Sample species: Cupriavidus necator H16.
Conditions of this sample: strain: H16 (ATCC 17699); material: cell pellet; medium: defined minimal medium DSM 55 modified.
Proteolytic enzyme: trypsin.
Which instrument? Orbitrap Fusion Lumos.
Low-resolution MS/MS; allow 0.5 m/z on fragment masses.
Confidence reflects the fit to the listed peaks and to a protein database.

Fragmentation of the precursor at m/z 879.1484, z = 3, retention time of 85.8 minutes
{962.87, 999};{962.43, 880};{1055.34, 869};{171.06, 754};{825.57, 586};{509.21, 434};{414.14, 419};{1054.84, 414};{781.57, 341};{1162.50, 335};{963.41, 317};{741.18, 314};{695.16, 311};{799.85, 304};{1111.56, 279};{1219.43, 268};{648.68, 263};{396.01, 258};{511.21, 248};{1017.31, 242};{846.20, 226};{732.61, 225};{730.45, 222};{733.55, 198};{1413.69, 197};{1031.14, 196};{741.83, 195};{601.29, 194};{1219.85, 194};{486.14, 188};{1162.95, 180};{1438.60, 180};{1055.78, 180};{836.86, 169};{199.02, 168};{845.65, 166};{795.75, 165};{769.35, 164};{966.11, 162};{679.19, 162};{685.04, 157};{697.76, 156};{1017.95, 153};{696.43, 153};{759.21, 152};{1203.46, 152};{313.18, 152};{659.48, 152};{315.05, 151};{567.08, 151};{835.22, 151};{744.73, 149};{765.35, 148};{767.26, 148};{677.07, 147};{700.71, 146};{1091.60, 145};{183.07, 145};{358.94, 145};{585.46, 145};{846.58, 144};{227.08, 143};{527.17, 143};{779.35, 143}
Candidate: VVNTLGQPIDGKGPINAKETDVIEK, probability 0.90
Molecular formula: C115H195N31O39
Precursor mass error: +0.2 ppm
Cleavages seen: 10 of 24
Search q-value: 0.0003
Measured neutral mass: 2634.423 Da
Ion assignments: 1413.69 y13, 799.85 y15^2+, 962.87 y18^2+, 685.04 y19^3+, 1055.34 y20^2+, 1111.56 y21^2+, 1162.50 y22^2+, 1219.43 y23^2+, 846.20 y24^3+, 199.02 b2, 313.18 b3, 414.14 b4, 527.17 b5, 1017.31 b20^2+, 171.06 a2